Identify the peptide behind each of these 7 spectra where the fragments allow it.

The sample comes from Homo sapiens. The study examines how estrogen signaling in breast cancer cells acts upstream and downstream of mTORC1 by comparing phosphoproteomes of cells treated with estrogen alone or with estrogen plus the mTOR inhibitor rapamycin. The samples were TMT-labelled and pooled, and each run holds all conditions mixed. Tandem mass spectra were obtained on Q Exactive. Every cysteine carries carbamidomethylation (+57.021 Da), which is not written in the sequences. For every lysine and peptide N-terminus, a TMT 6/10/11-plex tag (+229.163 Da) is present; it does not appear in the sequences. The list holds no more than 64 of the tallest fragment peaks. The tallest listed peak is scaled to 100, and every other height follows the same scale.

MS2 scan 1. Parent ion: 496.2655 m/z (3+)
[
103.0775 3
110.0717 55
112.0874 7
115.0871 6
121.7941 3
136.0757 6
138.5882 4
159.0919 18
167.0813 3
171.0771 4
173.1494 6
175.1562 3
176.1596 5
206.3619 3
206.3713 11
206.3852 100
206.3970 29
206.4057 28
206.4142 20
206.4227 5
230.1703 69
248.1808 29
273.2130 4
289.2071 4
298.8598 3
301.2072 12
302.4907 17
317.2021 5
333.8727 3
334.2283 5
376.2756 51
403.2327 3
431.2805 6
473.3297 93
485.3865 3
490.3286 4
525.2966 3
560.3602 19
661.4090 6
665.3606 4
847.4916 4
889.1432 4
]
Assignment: SRS[Phospho]WTSPK
Reliability: 85%
Also possible: S[Phospho]RSWTSPK (confidence 10%)
PTMs: phosphorylation on S3
Monoisotopic mass: 1485.7747 Da
Bond coverage: 6 of 7
Peaks accounted for, assuming the first:
- y1, 376.2756
- y2, 473.3297
- y3, 560.3602
- y4, 661.4090
- y5, 847.4916
- b1, 317.2021
- a1, 289.2071
- imm(R-NH3), 112.0874
- imm(W), 159.0919
- whole tag, 230.1703

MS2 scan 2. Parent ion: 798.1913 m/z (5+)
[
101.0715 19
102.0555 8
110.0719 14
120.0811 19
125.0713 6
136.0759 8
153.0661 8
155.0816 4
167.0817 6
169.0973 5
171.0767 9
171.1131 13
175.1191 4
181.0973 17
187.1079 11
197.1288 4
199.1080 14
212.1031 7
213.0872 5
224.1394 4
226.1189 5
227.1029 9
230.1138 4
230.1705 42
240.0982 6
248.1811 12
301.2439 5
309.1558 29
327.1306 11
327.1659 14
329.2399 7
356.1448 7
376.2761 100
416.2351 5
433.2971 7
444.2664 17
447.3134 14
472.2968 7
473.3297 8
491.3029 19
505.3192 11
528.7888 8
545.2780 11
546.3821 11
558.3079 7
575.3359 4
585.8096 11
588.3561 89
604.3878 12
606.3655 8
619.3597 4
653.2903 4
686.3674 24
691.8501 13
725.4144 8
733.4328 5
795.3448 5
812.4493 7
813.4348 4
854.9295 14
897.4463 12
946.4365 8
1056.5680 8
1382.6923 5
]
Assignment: unassigned

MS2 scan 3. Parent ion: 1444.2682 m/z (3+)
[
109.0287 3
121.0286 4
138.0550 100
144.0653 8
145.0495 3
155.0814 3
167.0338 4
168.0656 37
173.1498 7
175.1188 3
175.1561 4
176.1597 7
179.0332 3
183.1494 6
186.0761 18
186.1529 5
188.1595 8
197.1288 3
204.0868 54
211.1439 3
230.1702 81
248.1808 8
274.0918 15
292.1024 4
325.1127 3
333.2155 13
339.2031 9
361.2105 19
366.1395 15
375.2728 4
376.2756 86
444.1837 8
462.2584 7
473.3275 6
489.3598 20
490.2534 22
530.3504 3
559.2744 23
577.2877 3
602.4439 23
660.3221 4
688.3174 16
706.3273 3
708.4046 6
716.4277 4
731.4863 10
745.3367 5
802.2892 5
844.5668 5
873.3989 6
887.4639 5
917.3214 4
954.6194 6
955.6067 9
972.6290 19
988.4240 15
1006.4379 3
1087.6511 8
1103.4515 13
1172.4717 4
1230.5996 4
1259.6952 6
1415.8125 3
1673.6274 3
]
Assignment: MES[Phospho]EGGADDS[Phospho]AEEGDLLDDDDNEDRGDDQLELIK via the M+2 peak
Reliability: 99%
Also possible: nothing close
PTMs: phosphorylation on S3 and phosphorylation on S10
Monoisotopic mass: 4327.7766 Da
Bond coverage: 13 of 33
Peaks accounted for:
- y1, 376.2756
- y2, 489.3598
- y3, 602.4439
- y4, 731.4863
- y5, 844.5668
- y6, 972.6290
- y7, 1087.6511
- y9, 1259.6952
- y10, 1415.8125
- y10^2+, 708.4046
- y13^2+, 887.4639
- y19^2+, 1230.5996
- b1, 361.2105
- b2, 490.2534
- y6-H2O, 954.6194
- y6-NH3, 955.6067
- b3-H3PO4, 559.2744
- b4-H3PO4, 688.3174
- b5-H3PO4, 745.3367
- b7-H3PO4, 873.3989
- b8-H3PO4, 988.4240
- b9-H3PO4, 1103.4515
- a1, 333.2155
- a2, 462.2584
- DRGD internal, 444.1837
- whole tag, 230.1702

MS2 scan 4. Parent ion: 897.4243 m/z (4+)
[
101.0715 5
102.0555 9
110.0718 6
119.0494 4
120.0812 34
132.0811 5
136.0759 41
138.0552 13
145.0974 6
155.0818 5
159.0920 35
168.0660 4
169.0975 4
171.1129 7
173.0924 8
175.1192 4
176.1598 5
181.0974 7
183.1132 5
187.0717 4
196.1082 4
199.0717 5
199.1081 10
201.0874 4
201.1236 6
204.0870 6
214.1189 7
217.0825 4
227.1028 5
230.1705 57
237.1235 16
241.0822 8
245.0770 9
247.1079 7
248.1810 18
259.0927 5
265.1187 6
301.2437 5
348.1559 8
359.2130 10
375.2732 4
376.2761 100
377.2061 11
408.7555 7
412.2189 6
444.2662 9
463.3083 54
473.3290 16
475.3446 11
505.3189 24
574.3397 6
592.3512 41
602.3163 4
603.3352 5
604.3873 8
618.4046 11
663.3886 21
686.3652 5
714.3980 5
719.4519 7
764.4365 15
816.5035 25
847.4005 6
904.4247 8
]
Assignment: not identified

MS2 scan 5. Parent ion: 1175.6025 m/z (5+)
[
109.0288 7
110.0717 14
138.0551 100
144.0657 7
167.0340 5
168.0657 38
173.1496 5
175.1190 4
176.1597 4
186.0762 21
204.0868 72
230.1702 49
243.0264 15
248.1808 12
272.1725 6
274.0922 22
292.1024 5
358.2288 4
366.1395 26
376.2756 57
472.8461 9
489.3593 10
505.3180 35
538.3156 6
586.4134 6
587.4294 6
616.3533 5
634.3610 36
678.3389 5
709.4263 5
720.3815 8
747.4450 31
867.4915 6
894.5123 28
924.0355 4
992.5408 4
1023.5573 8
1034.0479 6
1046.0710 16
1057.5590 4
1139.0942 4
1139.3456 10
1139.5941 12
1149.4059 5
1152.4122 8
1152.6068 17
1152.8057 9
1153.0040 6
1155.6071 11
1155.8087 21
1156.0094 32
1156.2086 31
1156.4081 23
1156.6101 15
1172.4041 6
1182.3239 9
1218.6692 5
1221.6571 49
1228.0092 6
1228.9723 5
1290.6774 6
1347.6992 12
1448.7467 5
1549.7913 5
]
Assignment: not identified

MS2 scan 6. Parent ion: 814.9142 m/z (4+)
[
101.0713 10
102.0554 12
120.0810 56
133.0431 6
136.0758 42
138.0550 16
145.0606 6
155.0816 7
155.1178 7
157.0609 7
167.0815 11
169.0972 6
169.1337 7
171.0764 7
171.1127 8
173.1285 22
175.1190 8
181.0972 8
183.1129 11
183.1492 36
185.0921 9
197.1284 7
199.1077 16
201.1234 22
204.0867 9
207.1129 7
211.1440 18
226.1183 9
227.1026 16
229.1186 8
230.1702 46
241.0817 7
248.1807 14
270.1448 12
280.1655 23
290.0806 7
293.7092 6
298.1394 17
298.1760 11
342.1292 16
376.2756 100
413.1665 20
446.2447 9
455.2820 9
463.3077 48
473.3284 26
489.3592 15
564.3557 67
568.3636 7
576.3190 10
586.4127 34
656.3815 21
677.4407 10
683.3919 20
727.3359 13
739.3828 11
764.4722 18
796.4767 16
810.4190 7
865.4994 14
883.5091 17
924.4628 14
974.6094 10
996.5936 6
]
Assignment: unidentified

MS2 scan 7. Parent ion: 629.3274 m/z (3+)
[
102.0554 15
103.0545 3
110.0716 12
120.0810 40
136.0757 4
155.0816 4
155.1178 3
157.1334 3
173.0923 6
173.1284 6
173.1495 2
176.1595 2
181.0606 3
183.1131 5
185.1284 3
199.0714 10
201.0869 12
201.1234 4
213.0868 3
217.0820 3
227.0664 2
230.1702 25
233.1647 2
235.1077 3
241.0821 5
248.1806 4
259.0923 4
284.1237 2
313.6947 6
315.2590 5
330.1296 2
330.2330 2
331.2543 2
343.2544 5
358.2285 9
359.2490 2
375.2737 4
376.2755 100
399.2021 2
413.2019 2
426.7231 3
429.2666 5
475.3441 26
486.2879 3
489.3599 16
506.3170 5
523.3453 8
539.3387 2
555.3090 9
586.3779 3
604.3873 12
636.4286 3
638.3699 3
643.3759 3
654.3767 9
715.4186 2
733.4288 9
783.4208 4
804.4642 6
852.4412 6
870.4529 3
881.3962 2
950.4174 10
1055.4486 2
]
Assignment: QQS[Phospho]VESLAEEVK via the M+1 peak
Reliability: 99%
Also possible: nothing close
PTMs: phosphorylation on S3
Monoisotopic mass: 1883.9647 Da
Bond coverage: 8 of 11
Peaks accounted for:
- y1, 376.2755
- y2, 475.3441
- y3, 604.3873
- y4, 733.4288
- y5, 804.4642
- b1, 358.2285
- b2, 486.2879
- b5, 881.3962
- y1-NH3, 359.2490
- y3-H2O, 586.3779
- y4-H2O, 715.4186
- b3-H3PO4, 555.3090
- b4-H3PO4, 654.3767
- b5-H3PO4, 783.4208
- b6-H3PO4, 870.4529
- b6-H2O, 950.4174
- a1, 330.2330
- LA-CO internal, 157.1334
- AE-CO internal, 173.0923
- SL-CO internal, 173.1284
- SL-H2O internal, 183.1131
- LA internal, 185.1284
- ES-H2O internal, 199.0714
- AE internal, 201.0869
- SL internal, 201.1234
- ES internal, 217.0820
- EE-H2O internal, 241.0821
- EE internal, 259.0923
- AEE internal, 330.1296
- imm(E), 102.0554
- whole tag, 230.1702